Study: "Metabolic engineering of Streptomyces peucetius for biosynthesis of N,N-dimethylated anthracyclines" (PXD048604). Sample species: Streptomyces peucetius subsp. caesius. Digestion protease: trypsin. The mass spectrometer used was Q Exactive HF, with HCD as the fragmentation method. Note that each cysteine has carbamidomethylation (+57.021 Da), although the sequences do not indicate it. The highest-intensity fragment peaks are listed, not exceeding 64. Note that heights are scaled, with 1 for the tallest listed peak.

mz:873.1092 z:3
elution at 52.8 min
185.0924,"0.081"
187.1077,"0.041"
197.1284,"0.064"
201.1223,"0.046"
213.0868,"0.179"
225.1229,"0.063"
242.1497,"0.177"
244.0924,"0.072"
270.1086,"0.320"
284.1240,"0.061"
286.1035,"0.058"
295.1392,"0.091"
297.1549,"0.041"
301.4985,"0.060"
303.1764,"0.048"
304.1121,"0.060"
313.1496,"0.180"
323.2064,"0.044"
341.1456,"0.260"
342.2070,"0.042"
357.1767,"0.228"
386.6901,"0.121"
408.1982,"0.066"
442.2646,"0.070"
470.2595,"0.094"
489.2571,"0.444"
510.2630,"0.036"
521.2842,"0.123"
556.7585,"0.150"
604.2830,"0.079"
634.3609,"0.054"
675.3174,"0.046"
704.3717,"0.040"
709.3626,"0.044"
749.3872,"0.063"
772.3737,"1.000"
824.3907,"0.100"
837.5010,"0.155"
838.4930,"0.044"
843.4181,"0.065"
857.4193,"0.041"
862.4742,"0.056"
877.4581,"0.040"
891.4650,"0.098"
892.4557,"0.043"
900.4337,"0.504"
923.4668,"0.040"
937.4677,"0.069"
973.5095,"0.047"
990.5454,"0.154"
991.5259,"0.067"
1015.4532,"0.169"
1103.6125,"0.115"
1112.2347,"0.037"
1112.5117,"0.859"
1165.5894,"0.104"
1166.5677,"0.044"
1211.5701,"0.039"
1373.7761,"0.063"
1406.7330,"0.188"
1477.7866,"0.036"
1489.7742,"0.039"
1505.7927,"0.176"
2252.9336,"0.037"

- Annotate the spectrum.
  303.1764 is y3+, 489.2571 is y4+, 604.2830 is y5+, 675.3174 is y6+, 772.3737 is y7+, 386.6901 is y7++, 843.4181 is y8+, 900.4337 is y9+, 1015.4532 is y10+, 1112.5117 is y11+, 556.7585 is y11++, 1211.5701 is y12+, 242.1497 is b2+, 357.1767 is b3+, 470.2595 is b4+, 891.4650 is b8+, 990.5454 is b9+, 1103.6125 is b10+, 1406.7330 is b13+, 1505.7927 is b14+, 923.4668 is b18++, 225.1229 is b2-NH3+, 973.5095 is b9-NH3+, 442.2646 is a4+, 185.0924 is int. PD-CO, 197.1284 is int. VP, 201.1223 is int. IS, 213.0868 is int. PD, 244.0924 is int. QD, 270.1086 is int. PDG, 284.1240 is int. PAD, 286.1035 is int. STD-H2O, 297.1549 is int. GAPA, 304.1121 is int. STD, 341.1456 is int. PDGA, 408.1982 is int. GNHV

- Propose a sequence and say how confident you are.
  LQDLIGNHVISTDVPDGAPADWAGR, probability 99%

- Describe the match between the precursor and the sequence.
  Against the calculated m/z of 873.1050, the error is +4.8 ppm.

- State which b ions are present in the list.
  b2, b3, b4, b8, b9, b10, b13, b14 and b18.

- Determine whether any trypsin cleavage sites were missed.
  Missed cleavages: none.